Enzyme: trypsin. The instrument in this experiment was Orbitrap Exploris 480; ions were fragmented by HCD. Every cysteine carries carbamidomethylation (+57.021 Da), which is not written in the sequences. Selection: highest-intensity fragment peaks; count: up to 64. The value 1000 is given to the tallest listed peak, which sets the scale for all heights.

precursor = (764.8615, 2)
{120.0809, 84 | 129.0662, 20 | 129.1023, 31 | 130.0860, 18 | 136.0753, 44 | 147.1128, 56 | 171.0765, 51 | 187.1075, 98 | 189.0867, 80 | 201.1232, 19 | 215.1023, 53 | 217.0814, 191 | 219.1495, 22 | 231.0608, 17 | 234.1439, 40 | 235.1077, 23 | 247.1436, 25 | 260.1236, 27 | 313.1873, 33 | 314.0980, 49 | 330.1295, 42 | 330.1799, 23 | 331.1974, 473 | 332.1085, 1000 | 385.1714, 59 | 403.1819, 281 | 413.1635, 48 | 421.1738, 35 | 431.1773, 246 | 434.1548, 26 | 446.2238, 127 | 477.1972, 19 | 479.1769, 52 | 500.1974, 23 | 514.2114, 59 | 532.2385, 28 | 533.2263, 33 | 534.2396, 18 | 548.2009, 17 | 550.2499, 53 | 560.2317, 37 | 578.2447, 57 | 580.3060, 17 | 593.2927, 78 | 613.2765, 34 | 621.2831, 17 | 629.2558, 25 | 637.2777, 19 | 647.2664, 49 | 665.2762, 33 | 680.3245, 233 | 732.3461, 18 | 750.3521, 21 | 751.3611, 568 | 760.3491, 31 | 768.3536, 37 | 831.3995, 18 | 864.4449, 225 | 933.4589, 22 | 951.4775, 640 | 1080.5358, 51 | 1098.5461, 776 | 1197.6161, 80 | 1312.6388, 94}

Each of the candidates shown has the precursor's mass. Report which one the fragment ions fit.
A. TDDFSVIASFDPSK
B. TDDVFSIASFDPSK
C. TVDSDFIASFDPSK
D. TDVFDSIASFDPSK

B.

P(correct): 99%
Labelled peaks: 147.1128 is y1, 234.1439 is y2, 331.1974 is y3, 446.2238 is y4, 593.2927 is y5, 680.3245 is y6, 751.3611 is y7, 864.4449 is y8, 951.4775 is y9, 1098.5461 is y10, 1197.6161 is y11, 1312.6388 is y12, 217.0814 is b2, 332.1085 is b3, 431.1773 is b4, 578.2447 is b5, 665.2762 is b6, 129.1023 is y1-H2O, 130.0860 is y1-NH3, 313.1873 is y3-H2O, 933.4589 is y9-H2O, 1080.5358 is y10-H2O, 314.0980 is b3-H2O, 413.1635 is b4-H2O, 560.2317 is b5-H2O, 647.2664 is b6-H2O, 760.3491 is b7-H2O, 189.0867 is a2, 403.1819 is a4, 550.2499 is a5, 637.2777 is a6, 187.1075 is int(DV-CO), 201.1232 is int(SI), 215.1023 is int(DV), 219.1495 is int(VF-CO), 231.0608 is int(DD), 235.1077 is int(FS), 247.1436 is int(VF), 330.1295 is int(DDV), 421.1738 is int(ASFD), 477.1972 is int(DDVF), 120.0809 is immonium F